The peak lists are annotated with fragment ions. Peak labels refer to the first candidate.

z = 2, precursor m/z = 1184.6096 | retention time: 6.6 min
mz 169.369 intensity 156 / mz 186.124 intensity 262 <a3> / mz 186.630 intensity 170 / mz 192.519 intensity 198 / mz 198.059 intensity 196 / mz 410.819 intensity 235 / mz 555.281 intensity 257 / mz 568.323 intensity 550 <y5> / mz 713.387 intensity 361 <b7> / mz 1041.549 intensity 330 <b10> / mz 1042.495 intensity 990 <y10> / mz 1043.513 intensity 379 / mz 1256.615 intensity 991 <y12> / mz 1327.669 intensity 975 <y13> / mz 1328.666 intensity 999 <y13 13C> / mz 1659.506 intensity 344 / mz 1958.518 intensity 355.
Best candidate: VGGKEEITQVATISANSDHNIGK (confidence 0.60)

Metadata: Recorded for this sample: organism: Helicobacter pylori. Protease used: trypsin.